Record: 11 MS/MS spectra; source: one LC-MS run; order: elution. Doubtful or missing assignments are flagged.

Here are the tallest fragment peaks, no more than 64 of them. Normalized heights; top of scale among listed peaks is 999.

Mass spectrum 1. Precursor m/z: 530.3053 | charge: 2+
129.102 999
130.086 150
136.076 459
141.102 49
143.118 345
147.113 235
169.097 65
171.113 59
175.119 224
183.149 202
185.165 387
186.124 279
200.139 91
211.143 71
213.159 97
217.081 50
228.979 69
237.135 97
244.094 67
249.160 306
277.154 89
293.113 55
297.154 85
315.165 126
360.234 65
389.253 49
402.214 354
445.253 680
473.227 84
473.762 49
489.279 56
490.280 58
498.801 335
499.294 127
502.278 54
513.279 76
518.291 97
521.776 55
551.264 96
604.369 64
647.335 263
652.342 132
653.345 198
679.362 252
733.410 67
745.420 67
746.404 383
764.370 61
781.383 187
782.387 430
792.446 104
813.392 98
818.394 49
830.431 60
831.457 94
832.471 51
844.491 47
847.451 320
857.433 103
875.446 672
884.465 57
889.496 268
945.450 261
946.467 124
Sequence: GIPIKTESSK (confidence 0.90)
Explained peaks:
129.102 999 y(1)-H2O
130.086 150 y(1)-NH3
136.076 459 unassigned
141.102 49 unassigned
143.118 345 a(2)
147.113 235 y(1)
169.097 65 unassigned
171.113 59 b(2)
175.119 224 unassigned
183.149 202 unassigned
185.165 387 unassigned
186.124 279 unassigned
200.139 91 unassigned
211.143 71 unassigned
213.159 97 unassigned
217.081 50 unassigned
228.979 69 unassigned
237.135 97 unassigned
244.094 67 unassigned
249.160 306 unassigned
277.154 89 unassigned
293.113 55 unassigned
297.154 85 unassigned
315.165 126 unassigned
360.234 65 unassigned
389.253 49 unassigned
402.214 354 unassigned
445.253 680 y(8)++
473.227 84 unassigned
473.762 49 unassigned
489.279 56 unassigned
490.280 58 unassigned
498.801 335 unassigned
499.294 127 unassigned
502.278 54 unassigned
513.279 76 unassigned
518.291 97 unassigned
521.776 55 unassigned
551.264 96 y(5)
604.369 64 unassigned
647.335 263 unassigned
652.342 132 unassigned
653.345 198 unassigned
679.362 252 y(6)
733.410 67 unassigned
745.420 67 unassigned
746.404 383 unassigned
764.370 61 unassigned
781.383 187 unassigned
782.387 430 unassigned
792.446 104 y(7)
813.392 98 unassigned
818.394 49 unassigned
830.431 60 unassigned
831.457 94 unassigned
832.471 51 unassigned
844.491 47 unassigned
847.451 320 unassigned
857.433 103 unassigned
875.446 672 unassigned
884.465 57 unassigned
889.496 268 y(8)
945.450 261 unassigned
946.467 124 unassigned
Looks chimeric with: LYEYEGKR (2+, m/z 529.27): 175.119 [y(1)], 277.154 [b(2)], 360.234 [y(3)], 489.279 [y(4)], 652.342 [y(5)], 781.383 [y(6)]

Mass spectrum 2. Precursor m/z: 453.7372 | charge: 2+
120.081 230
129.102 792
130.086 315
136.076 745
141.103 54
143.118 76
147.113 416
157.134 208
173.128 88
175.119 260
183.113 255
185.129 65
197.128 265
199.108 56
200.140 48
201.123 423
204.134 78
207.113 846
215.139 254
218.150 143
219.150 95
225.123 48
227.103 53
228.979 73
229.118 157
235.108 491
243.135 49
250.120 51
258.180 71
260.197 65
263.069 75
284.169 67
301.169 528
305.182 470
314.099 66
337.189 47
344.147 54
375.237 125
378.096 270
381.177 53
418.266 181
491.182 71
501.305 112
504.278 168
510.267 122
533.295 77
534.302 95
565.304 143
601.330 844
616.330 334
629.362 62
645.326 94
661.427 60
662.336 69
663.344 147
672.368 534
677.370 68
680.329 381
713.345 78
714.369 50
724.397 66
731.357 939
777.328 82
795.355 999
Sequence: AYAPETVR (confidence 0.85) or none of these (confidence 0.15)
Explained peaks:
120.081 230 unassigned
129.102 792 unassigned
130.086 315 unassigned
136.076 745 imm Y
141.103 54 unassigned
143.118 76 unassigned
147.113 416 unassigned
157.134 208 unassigned
173.128 88 unassigned
175.119 260 y(1)
183.113 255 unassigned
185.129 65 unassigned
197.128 265 unassigned
199.108 56 unassigned
200.140 48 unassigned
201.123 423 unassigned
204.134 78 unassigned
207.113 846 a(2)
215.139 254 unassigned
218.150 143 unassigned
219.150 95 unassigned
225.123 48 unassigned
227.103 53 unassigned
228.979 73 unassigned
229.118 157 unassigned
235.108 491 b(2)
243.135 49 unassigned
250.120 51 unassigned
258.180 71 unassigned
260.197 65 unassigned
263.069 75 unassigned
284.169 67 unassigned
301.169 528 y(5)++
305.182 470 unassigned
314.099 66 unassigned
337.189 47 unassigned
344.147 54 unassigned
375.237 125 y(3)
378.096 270 unassigned
381.177 53 unassigned
418.266 181 unassigned
491.182 71 unassigned
501.305 112 unassigned
504.278 168 y(4)
510.267 122 unassigned
533.295 77 unassigned
534.302 95 unassigned
565.304 143 unassigned
601.330 844 y(5)
616.330 334 unassigned
629.362 62 unassigned
645.326 94 unassigned
661.427 60 unassigned
662.336 69 unassigned
663.344 147 unassigned
672.368 534 y(6)
677.370 68 unassigned
680.329 381 unassigned
713.345 78 unassigned
714.369 50 unassigned
724.397 66 unassigned
731.357 939 unassigned
777.328 82 unassigned
795.355 999 unassigned

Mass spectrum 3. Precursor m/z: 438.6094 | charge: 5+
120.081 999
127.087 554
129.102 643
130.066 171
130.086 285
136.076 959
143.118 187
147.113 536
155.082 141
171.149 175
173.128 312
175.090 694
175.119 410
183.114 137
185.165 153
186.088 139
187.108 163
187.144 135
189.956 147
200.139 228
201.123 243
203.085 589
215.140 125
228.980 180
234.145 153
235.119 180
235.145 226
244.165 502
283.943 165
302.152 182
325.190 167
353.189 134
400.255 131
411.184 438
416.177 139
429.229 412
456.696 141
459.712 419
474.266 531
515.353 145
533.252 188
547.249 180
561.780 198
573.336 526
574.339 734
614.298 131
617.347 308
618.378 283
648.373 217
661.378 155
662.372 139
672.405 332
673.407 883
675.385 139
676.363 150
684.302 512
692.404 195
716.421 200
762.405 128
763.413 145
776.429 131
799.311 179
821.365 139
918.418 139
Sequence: IDIHGGGM(+15.99)DLVFPHHENER (confidence 0.90)
Explained peaks:
120.081 999 imm F
127.087 554 unassigned
129.102 643 unassigned
130.066 171 unassigned
130.086 285 unassigned
136.076 959 unassigned
143.118 187 unassigned
147.113 536 unassigned
155.082 141 unassigned
171.149 175 unassigned
173.128 312 unassigned
175.090 694 unassigned
175.119 410 y(1)
183.114 137 unassigned
185.165 153 unassigned
186.088 139 unassigned
187.108 163 unassigned
187.144 135 unassigned
189.956 147 unassigned
200.139 228 unassigned
201.123 243 a(2)
203.085 589 unassigned
215.140 125 unassigned
228.980 180 unassigned
234.145 153 unassigned
235.119 180 unassigned
235.145 226 unassigned
244.165 502 unassigned
283.943 165 unassigned
302.152 182 unassigned
325.190 167 unassigned
353.189 134 unassigned
400.255 131 unassigned
411.184 438 y(6)++
416.177 139 unassigned
429.229 412 unassigned
456.696 141 b(9)++
459.712 419 y(7)++
474.266 531 unassigned
515.353 145 unassigned
533.252 188 y(8)++
547.249 180 y(4)
561.780 198 unassigned
573.336 526 unassigned
574.339 734 unassigned
614.298 131 unassigned
617.347 308 unassigned
618.378 283 unassigned
648.373 217 unassigned
661.378 155 unassigned
662.372 139 unassigned
672.405 332 unassigned
673.407 883 unassigned
675.385 139 unassigned
676.363 150 unassigned
684.302 512 y(5)
692.404 195 unassigned
716.421 200 unassigned
762.405 128 unassigned
763.413 145 unassigned
776.429 131 unassigned
799.311 179 unassigned
821.365 139 y(6)
918.418 139 y(7)

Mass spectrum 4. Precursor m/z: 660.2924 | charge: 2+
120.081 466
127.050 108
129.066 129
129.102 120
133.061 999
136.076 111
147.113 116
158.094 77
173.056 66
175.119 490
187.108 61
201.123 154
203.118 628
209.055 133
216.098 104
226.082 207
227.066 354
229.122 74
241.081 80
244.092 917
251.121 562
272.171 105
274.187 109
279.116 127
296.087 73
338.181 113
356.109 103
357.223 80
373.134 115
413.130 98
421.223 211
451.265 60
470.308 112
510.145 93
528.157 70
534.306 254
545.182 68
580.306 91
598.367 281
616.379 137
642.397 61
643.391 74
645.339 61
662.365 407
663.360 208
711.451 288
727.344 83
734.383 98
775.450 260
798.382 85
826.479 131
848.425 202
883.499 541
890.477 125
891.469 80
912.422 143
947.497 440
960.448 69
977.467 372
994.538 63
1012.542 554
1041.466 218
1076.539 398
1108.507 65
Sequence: FMENAM(+15.99)EIYR (confidence 0.99)
Explained peaks:
120.081 466 imm F
127.050 108 unassigned
129.066 129 unassigned
129.102 120 unassigned
133.061 999 unassigned
136.076 111 imm Y
147.113 116 unassigned
158.094 77 y(1)-NH3
173.056 66 unassigned
175.119 490 y(1)
187.108 61 unassigned
201.123 154 unassigned
203.118 628 unassigned
209.055 133 unassigned
216.098 104 unassigned
226.082 207 unassigned
227.066 354 unassigned
229.122 74 unassigned
241.081 80 unassigned
244.092 917 unassigned
251.121 562 a(2)
272.171 105 unassigned
274.187 109 unassigned
279.116 127 b(2)
296.087 73 unassigned
338.181 113 y(2)
356.109 103 unassigned
357.223 80 unassigned
373.134 115 unassigned
413.130 98 unassigned
421.223 211 unassigned
451.265 60 y(3)
470.308 112 unassigned
510.145 93 unassigned
528.157 70 unassigned
534.306 254 unassigned
545.182 68 unassigned
580.306 91 y(4)
598.367 281 unassigned
616.379 137 unassigned
642.397 61 unassigned
643.391 74 unassigned
645.339 61 unassigned
662.365 407 unassigned
663.360 208 unassigned
711.451 288 unassigned
727.344 83 y(5)
734.383 98 y(6)-CH4SO
775.450 260 unassigned
798.382 85 y(6)
826.479 131 unassigned
848.425 202 y(7)-CH4SO
883.499 541 unassigned
890.477 125 unassigned
891.469 80 unassigned
912.422 143 y(7)
947.497 440 unassigned
960.448 69 unassigned
977.467 372 y(8)-CH4SO
994.538 63 unassigned
1012.542 554 unassigned
1041.466 218 y(8)
1076.539 398 unassigned
1108.507 65 y(9)-CH4SO

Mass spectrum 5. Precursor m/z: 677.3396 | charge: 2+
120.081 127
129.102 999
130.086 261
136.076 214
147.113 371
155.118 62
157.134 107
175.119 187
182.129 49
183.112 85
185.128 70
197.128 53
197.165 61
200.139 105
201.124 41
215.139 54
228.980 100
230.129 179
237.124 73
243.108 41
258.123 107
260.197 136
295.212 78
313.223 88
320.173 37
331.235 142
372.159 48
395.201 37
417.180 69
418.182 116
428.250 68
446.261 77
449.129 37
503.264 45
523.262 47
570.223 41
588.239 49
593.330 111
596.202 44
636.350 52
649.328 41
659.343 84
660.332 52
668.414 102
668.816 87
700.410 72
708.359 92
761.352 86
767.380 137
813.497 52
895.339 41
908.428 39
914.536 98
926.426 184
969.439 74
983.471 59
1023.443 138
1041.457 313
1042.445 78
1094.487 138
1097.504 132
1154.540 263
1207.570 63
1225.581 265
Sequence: (+42.01)-M(+15.99)SKENIFDALK (confidence 0.75) or none of these (confidence 0.25)
Explained peaks:
120.081 127 imm F
129.102 999 y(1)-H2O
130.086 261 y(1)-NH3
136.076 214 unassigned
147.113 371 y(1)
155.118 62 unassigned
157.134 107 unassigned
175.119 187 unassigned
182.129 49 unassigned
183.112 85 unassigned
185.128 70 unassigned
197.128 53 unassigned
197.165 61 unassigned
200.139 105 unassigned
201.124 41 unassigned
215.139 54 unassigned
228.980 100 unassigned
230.129 179 unassigned
237.124 73 unassigned
243.108 41 unassigned
258.123 107 unassigned
260.197 136 y(2)
295.212 78 unassigned
313.223 88 y(3)-H2O
320.173 37 unassigned
331.235 142 y(3)
372.159 48 unassigned
395.201 37 unassigned
417.180 69 unassigned
418.182 116 unassigned
428.250 68 y(4)-H2O
446.261 77 y(4)
449.129 37 unassigned
503.264 45 unassigned
523.262 47 unassigned
570.223 41 unassigned
588.239 49 unassigned
593.330 111 y(5)
596.202 44 unassigned
636.350 52 unassigned
649.328 41 unassigned
659.343 84 unassigned
660.332 52 unassigned
668.414 102 unassigned
668.816 87 unassigned
700.410 72 unassigned
708.359 92 unassigned
761.352 86 b(6)
767.380 137 unassigned
813.497 52 unassigned
895.339 41 unassigned
908.428 39 b(7)
914.536 98 unassigned
926.426 184 unassigned
969.439 74 unassigned
983.471 59 unassigned
1023.443 138 b(8)
1041.457 313 unassigned
1042.445 78 unassigned
1094.487 138 b(9)
1097.504 132 unassigned
1154.540 263 unassigned
1207.570 63 b(10)
1225.581 265 unassigned

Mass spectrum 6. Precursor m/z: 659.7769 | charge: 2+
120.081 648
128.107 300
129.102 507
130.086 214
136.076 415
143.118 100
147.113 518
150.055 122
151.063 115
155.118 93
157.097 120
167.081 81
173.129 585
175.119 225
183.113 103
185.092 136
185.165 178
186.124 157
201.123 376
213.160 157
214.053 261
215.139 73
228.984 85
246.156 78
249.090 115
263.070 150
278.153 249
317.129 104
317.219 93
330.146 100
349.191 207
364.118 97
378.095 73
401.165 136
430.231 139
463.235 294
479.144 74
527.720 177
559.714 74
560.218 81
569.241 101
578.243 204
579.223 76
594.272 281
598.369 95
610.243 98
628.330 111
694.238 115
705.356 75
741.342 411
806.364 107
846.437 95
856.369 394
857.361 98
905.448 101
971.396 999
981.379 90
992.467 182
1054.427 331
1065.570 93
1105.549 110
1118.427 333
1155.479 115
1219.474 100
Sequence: VTM(+15.99)DDFMNAMK (confidence 0.99)
Explained peaks:
120.081 648 imm F
128.107 300 unassigned
129.102 507 y(1)-H2O
130.086 214 y(1)-NH3
136.076 415 unassigned
143.118 100 unassigned
147.113 518 y(1)
150.055 122 unassigned
151.063 115 unassigned
155.118 93 unassigned
157.097 120 unassigned
167.081 81 unassigned
173.129 585 a(2)
175.119 225 unassigned
183.113 103 b(2)-H2O
185.092 136 unassigned
185.165 178 unassigned
186.124 157 unassigned
201.123 376 b(2)
213.160 157 unassigned
214.053 261 unassigned
215.139 73 unassigned
228.984 85 unassigned
246.156 78 unassigned
249.090 115 int(TM(+15.99))
263.070 150 int(M(+15.99)D)
278.153 249 y(2)
317.129 104 int(MNA)
317.219 93 unassigned
330.146 100 b(3)-H2O
349.191 207 y(3)
364.118 97 int(TM(+15.99)D)
378.095 73 int(M(+15.99)DD)
401.165 136 unassigned
430.231 139 unassigned
463.235 294 y(4)
479.144 74 int(TM(+15.99)DD)
527.720 177 y(9)-CH4SO++
559.714 74 y(9)++
560.218 81 y(9)++ 13C
569.241 101 unassigned
578.243 204 y(10)-CH4SO++
579.223 76 unassigned
594.272 281 y(5)
598.369 95 unassigned
610.243 98 y(10)++
628.330 111 unassigned
694.238 115 unassigned
705.356 75 unassigned
741.342 411 y(6)
806.364 107 unassigned
846.437 95 unassigned
856.369 394 y(7)
857.361 98 unassigned
905.448 101 unassigned
971.396 999 y(8)
981.379 90 unassigned
992.467 182 unassigned
1054.427 331 y(9)-CH4SO
1065.570 93 unassigned
1105.549 110 unassigned
1118.427 333 y(9)
1155.479 115 y(10)-CH4SO
1219.474 100 y(10)

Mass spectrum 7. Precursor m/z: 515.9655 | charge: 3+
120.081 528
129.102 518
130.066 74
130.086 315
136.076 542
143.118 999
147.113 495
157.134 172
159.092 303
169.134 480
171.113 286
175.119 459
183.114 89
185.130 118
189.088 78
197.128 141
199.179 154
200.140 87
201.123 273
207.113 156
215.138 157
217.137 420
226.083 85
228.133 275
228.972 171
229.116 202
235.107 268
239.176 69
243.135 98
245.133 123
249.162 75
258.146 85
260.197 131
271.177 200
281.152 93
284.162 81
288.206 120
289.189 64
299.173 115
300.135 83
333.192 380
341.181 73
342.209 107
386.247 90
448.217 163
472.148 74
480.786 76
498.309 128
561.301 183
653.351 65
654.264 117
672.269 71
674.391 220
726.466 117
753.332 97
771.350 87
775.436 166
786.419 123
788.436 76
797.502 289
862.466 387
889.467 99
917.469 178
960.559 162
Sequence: LMLDLYANIRPVK (confidence 0.90)
Explained peaks:
120.081 528 unassigned
129.102 518 y(1)-H2O
130.066 74 unassigned
130.086 315 y(1)-NH3
136.076 542 imm Y
143.118 999 unassigned
147.113 495 y(1)
157.134 172 unassigned
159.092 303 unassigned
169.134 480 unassigned
171.113 286 unassigned
175.119 459 unassigned
183.114 89 unassigned
185.130 118 unassigned
189.088 78 unassigned
197.128 141 unassigned
199.179 154 unassigned
200.140 87 unassigned
201.123 273 unassigned
207.113 156 unassigned
215.138 157 unassigned
217.137 420 a(2)
226.083 85 unassigned
228.133 275 unassigned
228.972 171 unassigned
229.116 202 unassigned
235.107 268 unassigned
239.176 69 unassigned
243.135 98 unassigned
245.133 123 b(2)
249.162 75 unassigned
258.146 85 unassigned
260.197 131 unassigned
271.177 200 unassigned
281.152 93 unassigned
284.162 81 unassigned
288.206 120 unassigned
289.189 64 unassigned
299.173 115 unassigned
300.135 83 unassigned
333.192 380 unassigned
341.181 73 unassigned
342.209 107 unassigned
386.247 90 unassigned
448.217 163 unassigned
472.148 74 unassigned
480.786 76 y(8)++
498.309 128 unassigned
561.301 183 unassigned
653.351 65 unassigned
654.264 117 unassigned
672.269 71 unassigned
674.391 220 unassigned
726.466 117 y(6)
753.332 97 unassigned
771.350 87 unassigned
775.436 166 unassigned
786.419 123 unassigned
788.436 76 unassigned
797.502 289 y(7)
862.466 387 unassigned
889.467 99 unassigned
917.469 178 unassigned
960.559 162 y(8)
Looks chimeric with: GLSTLIDWK (2+, m/z 516.79): 171.113 [b(2)], 258.146 [b(3)], 333.192 [y(2)], 448.217 [y(3)], 561.301 [y(4)], 674.391 [y(5)], 775.436 [y(6)], 862.466 [y(7)]

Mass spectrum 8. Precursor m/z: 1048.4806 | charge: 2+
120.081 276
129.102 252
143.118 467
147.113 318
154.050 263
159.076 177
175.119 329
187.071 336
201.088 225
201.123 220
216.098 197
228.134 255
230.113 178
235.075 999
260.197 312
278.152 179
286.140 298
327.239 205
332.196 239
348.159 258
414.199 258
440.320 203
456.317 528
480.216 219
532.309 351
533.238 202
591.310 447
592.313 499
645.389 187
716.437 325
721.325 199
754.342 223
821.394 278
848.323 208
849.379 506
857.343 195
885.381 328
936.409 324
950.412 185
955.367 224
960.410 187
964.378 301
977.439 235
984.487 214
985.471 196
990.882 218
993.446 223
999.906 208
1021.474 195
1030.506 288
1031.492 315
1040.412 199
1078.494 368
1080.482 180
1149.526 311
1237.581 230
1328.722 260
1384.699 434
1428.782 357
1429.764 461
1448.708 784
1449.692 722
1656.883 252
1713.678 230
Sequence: SM(+15.99)LNADPNGPVVMM(+15.99)ITDMK (confidence 0.90) or SM(+15.99)LNADPNGPVVM(+15.99)MITDMK (confidence 0.05)
Too few site-determining ions to place the modification firmly.
Explained peaks, taking the likeliest candidate:
120.081 276 unassigned
129.102 252 y(1)-H2O
143.118 467 unassigned
147.113 318 y(1)
154.050 263 unassigned
159.076 177 unassigned
175.119 329 unassigned
187.071 336 unassigned
201.088 225 unassigned
201.123 220 unassigned
216.098 197 unassigned
228.134 255 unassigned
230.113 178 unassigned
235.075 999 b(2)
260.197 312 unassigned
278.152 179 y(2)
286.140 298 unassigned
327.239 205 unassigned
332.196 239 unassigned
348.159 258 b(3)
414.199 258 unassigned
440.320 203 unassigned
456.317 528 unassigned
480.216 219 unassigned
532.309 351 unassigned
533.238 202 b(5)
591.310 447 unassigned
592.313 499 unassigned
645.389 187 unassigned
716.437 325 unassigned
721.325 199 unassigned
754.342 223 y(6)
821.394 278 unassigned
848.323 208 unassigned
849.379 506 unassigned
857.343 195 unassigned
885.381 328 y(7)
936.409 324 unassigned
950.412 185 unassigned
955.367 224 unassigned
960.410 187 unassigned
964.378 301 unassigned
977.439 235 unassigned
984.487 214 unassigned
985.471 196 unassigned
990.882 218 unassigned
993.446 223 unassigned
999.906 208 unassigned
1021.474 195 unassigned
1030.506 288 unassigned
1031.492 315 unassigned
1040.412 199 unassigned
1078.494 368 unassigned
1080.482 180 unassigned
1149.526 311 unassigned
1237.581 230 y(11)
1328.722 260 unassigned
1384.699 434 y(13)-CH4SO
1428.782 357 unassigned
1429.764 461 unassigned
1448.708 784 y(13)
1449.692 722 unassigned
1656.883 252 unassigned
1713.678 230 unassigned

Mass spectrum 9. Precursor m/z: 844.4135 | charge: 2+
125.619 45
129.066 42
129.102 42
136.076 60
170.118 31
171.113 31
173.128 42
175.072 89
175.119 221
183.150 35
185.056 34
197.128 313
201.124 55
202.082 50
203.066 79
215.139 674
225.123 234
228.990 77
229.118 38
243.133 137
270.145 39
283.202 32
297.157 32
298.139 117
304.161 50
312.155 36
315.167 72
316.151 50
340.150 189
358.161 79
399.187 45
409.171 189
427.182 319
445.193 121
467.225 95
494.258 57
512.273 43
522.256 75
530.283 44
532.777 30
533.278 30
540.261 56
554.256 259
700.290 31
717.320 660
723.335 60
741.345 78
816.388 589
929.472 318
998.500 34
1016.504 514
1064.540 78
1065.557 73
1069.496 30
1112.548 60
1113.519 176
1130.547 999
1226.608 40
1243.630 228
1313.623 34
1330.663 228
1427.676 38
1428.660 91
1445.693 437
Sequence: no reliable match

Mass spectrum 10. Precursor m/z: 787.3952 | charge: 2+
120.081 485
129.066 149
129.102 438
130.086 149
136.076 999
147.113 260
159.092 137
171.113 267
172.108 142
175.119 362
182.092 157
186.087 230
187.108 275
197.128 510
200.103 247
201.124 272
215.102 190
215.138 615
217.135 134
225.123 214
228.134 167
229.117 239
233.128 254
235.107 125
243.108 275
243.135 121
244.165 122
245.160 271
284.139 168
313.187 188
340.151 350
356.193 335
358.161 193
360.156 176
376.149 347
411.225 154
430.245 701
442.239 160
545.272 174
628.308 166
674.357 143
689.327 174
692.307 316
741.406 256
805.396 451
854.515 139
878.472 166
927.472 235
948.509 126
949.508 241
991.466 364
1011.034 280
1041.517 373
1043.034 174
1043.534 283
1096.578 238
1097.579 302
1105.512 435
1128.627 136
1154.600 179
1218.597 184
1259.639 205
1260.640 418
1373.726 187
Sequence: LGGQLNWIM(+15.99)DPWK (confidence 0.99)
Explained peaks:
120.081 485 unassigned
129.066 149 unassigned
129.102 438 y(1)-H2O
130.086 149 y(1)-NH3
136.076 999 unassigned
147.113 260 y(1)
159.092 137 imm W
171.113 267 b(2)
172.108 142 unassigned
175.119 362 unassigned
182.092 157 unassigned
186.087 230 unassigned
187.108 275 unassigned
197.128 510 unassigned
200.103 247 unassigned
201.124 272 unassigned
215.102 190 unassigned
215.138 615 unassigned
217.135 134 unassigned
225.123 214 unassigned
228.134 167 b(3)
229.117 239 unassigned
233.128 254 unassigned
235.107 125 unassigned
243.108 275 int(GGQ)
243.135 121 unassigned
244.165 122 unassigned
245.160 271 unassigned
284.139 168 unassigned
313.187 188 unassigned
340.151 350 unassigned
356.193 335 b(4)
358.161 193 unassigned
360.156 176 unassigned
376.149 347 unassigned
411.225 154 unassigned
430.245 701 y(3)
442.239 160 unassigned
545.272 174 y(4)
628.308 166 y(5)-CH4SO
674.357 143 unassigned
689.327 174 unassigned
692.307 316 y(5)
741.406 256 unassigned
805.396 451 y(6)
854.515 139 unassigned
878.472 166 unassigned
927.472 235 y(7)-CH4SO
948.509 126 unassigned
949.508 241 unassigned
991.466 364 y(7)
1011.034 280 unassigned
1041.517 373 y(8)-CH4SO
1043.034 174 unassigned
1043.534 283 unassigned
1096.578 238 unassigned
1097.579 302 unassigned
1105.512 435 y(8)
1128.627 136 unassigned
1154.600 179 y(9)-CH4SO
1218.597 184 y(9)
1259.639 205 unassigned
1260.640 418 unassigned
1373.726 187 unassigned

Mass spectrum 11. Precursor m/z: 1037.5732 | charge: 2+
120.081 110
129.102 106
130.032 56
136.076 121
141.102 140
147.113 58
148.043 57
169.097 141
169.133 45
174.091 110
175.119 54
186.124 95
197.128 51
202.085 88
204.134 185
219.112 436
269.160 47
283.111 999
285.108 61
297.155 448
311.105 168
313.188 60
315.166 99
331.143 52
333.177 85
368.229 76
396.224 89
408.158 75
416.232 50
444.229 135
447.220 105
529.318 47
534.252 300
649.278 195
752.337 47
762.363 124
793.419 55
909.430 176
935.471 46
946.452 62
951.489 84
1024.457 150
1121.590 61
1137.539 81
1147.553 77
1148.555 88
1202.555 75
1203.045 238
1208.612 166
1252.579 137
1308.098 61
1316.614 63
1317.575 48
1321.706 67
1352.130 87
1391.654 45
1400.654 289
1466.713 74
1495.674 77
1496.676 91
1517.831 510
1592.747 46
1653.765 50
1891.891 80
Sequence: AIMAGIPVISGISAPTSYAVR (confidence 0.90)
Explained peaks:
120.081 110 unassigned
129.102 106 unassigned
130.032 56 unassigned
136.076 121 imm Y
141.102 140 unassigned
147.113 58 unassigned
148.043 57 unassigned
169.097 141 unassigned
169.133 45 unassigned
174.091 110 unassigned
175.119 54 y(1)
186.124 95 unassigned
197.128 51 unassigned
202.085 88 unassigned
204.134 185 unassigned
219.112 436 unassigned
269.160 47 unassigned
283.111 999 unassigned
285.108 61 unassigned
297.155 448 unassigned
311.105 168 unassigned
313.188 60 unassigned
315.166 99 unassigned
331.143 52 unassigned
333.177 85 unassigned
368.229 76 unassigned
396.224 89 unassigned
408.158 75 unassigned
416.232 50 a(5)
444.229 135 b(5)
447.220 105 unassigned
529.318 47 unassigned
534.252 300 unassigned
649.278 195 unassigned
752.337 47 unassigned
762.363 124 unassigned
793.419 55 y(7)
909.430 176 unassigned
935.471 46 unassigned
946.452 62 unassigned
951.489 84 y(9)
1024.457 150 unassigned
1121.590 61 y(11)
1137.539 81 unassigned
1147.553 77 unassigned
1148.555 88 unassigned
1202.555 75 unassigned
1203.045 238 unassigned
1208.612 166 y(12)
1252.579 137 unassigned
1308.098 61 unassigned
1316.614 63 unassigned
1317.575 48 unassigned
1321.706 67 y(13)
1352.130 87 unassigned
1391.654 45 unassigned
1400.654 289 unassigned
1466.713 74 unassigned
1495.674 77 unassigned
1496.676 91 unassigned
1517.831 510 y(15)
1592.747 46 unassigned
1653.765 50 unassigned
1891.891 80 unassigned

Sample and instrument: For digestion, trypsin was used. Mass spectrometer: Orbitrap Exploris 480. Fragmentation method: HCD.